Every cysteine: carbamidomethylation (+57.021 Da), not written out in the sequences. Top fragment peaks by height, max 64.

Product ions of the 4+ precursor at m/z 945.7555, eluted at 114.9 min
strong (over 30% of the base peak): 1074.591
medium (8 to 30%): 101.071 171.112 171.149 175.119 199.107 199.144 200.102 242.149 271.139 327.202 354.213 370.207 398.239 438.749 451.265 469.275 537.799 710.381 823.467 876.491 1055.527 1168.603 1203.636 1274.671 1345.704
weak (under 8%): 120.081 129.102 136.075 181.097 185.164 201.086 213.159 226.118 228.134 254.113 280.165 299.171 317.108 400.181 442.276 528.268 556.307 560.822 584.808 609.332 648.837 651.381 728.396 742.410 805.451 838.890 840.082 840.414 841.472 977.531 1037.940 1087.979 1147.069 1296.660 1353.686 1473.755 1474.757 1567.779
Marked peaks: y(1) 175.12, y(3) 451.27, y(7) 876.49, y(7)++ 438.75, y(8) 977.53, y(9) 1074.59, y(9)++ 537.80, y(10) 1203.64, y(11) 1274.67, y(12) 1345.70, y(13) 1473.76, b(2) 199.14, b(3) 327.20, b(4) 398.24, b(5) 469.28, b(6) 556.31, b(8) 728.40, b(9) 841.47, b(7)-H2O 609.33, b(8)-H2O 710.38, b(9)-H2O 823.47, a(2) 171.15, internal-PT-CO 171.11, internal-PT-H2O 181.10, internal-PT 199.11, internal-QA 200.10, internal-AE 201.09, internal-PQ 226.12, internal-VQ 228.13, internal-QI 242.15, internal-QAA 271.14, internal-VQA 299.17, internal-PQK 354.21, internal-QIQ 370.21, internal-QAAE 400.18, internal-PTVPQK 651.38, imm(Q) 101.07, imm(F) 120.08, imm(Y) 136.08, y(13) isotope 1474.76
Peptide: VVQAASATLPTVPQKPSQN(deam)FQIQAAEPTPTQVYIR [less likely, 20%]; or VVQAASATLPTVPQKPSQNFQIQAAEPTPTQVYIR as its M+1 isotope [less likely, 15%]; or VVQAASATLPTVPQKPSQNFQIQ(deam)AAEPTPTQVYIR [less likely, 15%]; or VVQAASATLPTVPQ(deam)KPSQNFQIQAAEPTPTQVYIR [less likely, 15%]

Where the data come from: The sample comes from Homo sapiens. Conditions of this sample: method: strong cation exchange fractionation; extract: strong cation exchange peptide fraction; fraction: SCX fraction 5. Digestion of the proteins employed trypsin. Frag. method: HCD.